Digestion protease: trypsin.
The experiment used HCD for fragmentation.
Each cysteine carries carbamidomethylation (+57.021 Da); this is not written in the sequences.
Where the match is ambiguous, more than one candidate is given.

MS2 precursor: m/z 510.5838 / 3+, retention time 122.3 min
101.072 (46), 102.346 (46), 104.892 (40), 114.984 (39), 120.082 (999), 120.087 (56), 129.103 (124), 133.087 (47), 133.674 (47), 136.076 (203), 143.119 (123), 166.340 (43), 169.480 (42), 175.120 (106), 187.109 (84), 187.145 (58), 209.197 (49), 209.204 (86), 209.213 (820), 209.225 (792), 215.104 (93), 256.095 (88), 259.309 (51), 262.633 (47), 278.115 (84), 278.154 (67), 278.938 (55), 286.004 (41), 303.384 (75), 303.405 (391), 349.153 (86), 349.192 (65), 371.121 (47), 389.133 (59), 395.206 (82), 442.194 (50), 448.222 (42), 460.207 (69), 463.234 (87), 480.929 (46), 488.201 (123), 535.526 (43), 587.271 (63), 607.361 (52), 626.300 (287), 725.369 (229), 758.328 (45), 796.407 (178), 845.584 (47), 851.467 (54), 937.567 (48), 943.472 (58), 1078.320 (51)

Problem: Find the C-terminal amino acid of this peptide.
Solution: The residue is lysine (K).

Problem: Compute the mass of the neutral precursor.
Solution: 1528.730 Da, found by subtracting 1.00728 from the m/z and multiplying the difference by 3.

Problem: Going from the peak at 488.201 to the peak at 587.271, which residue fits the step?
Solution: The gap is 99.070, which matches valine (V), residue mass 99.068.

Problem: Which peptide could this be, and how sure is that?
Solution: VDGTDVFAVYNAMK, probability 99%

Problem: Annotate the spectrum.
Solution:
mz,ion
120.082,immonium F
129.103,y(1)-18
136.076,immonium Y
187.109,a(2)
215.104,b(2)
278.154,y(2)
349.153,int(YNA)
349.192,y(3)
389.133,int(DGTD)
448.222,int(AVYN)
460.207,a(5)
463.234,y(4)
488.201,b(5)
587.271,b(6)
626.300,y(5)
725.369,y(6)
796.407,y(7)
943.472,y(8)

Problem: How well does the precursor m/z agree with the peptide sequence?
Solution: Calculation gives m/z 510.5817, hence an error of +4.2 ppm.

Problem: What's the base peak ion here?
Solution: m/z 120.082 is labelled immonium F, which refers to the immonium ion of phenylalanine.